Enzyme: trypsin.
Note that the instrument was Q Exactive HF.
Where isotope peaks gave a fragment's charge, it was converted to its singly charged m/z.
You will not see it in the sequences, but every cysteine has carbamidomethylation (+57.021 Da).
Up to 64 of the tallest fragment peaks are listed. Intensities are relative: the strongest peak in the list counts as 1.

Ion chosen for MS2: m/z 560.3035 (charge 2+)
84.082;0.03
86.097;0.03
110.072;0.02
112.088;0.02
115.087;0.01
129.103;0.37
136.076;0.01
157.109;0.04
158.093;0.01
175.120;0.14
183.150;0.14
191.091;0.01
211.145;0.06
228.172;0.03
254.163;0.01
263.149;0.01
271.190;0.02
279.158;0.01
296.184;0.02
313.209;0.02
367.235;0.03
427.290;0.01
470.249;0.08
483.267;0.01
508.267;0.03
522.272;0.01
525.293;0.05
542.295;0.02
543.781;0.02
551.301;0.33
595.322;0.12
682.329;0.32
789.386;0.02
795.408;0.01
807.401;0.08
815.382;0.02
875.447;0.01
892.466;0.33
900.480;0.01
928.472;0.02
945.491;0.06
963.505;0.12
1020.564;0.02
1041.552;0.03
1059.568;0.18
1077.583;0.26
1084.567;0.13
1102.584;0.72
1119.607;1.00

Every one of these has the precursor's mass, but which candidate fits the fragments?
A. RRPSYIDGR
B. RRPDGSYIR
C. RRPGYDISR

Selected: B, RRPDGSYIR. Count of matched b and y ions: 5 for A, 8 for B and 5 for C.

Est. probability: 0.99
Fragment matches:
1119.607 → precursor
551.301 → precursor-H2O²⁺
175.120 → y1
595.322 → y5
963.505 → y8
807.401 → y7
945.491 → b8
525.293 → b4
157.109 → y1-H2O
86.097 → L/I immonium
508.267 → b4-NH3
313.209 → b2
112.088 → R-NH3 immonium
296.184 → b2-NH3
815.382 → b7-NH3
789.386 → y7-H2O
928.472 → b8-NH3
263.149 → b4²⁺
158.093 → y1-NH3
136.076 → Y immonium